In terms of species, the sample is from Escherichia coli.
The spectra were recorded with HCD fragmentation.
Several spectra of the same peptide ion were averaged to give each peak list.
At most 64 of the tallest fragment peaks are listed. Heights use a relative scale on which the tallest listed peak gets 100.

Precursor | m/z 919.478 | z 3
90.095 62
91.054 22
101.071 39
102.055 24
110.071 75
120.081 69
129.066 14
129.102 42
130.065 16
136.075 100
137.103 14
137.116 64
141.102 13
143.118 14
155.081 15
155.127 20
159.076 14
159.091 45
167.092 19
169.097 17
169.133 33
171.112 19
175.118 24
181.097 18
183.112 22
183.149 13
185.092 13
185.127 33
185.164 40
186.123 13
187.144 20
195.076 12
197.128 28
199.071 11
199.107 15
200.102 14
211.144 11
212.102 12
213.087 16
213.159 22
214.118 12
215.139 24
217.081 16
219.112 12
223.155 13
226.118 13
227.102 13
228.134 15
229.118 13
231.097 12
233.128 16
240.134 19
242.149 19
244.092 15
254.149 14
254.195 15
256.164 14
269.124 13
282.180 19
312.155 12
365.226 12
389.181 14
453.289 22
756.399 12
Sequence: LVGTVNAGEEVTLLQTDANTNYAQVK[Label:13C(6)15N(2)], possible, 60%
Ion assignments: 101.07 [immonium Q]; 102.06 [immonium E]; 136.08 [immonium Y]; 137.12 [y1-H2O]; 155.13 [y1]; 183.11 [y3-NH3++]; 185.16 [a2]; 213.16 [b2]; 254.20 [y2]; 365.23 [y3-NH3]; 453.29 [y4]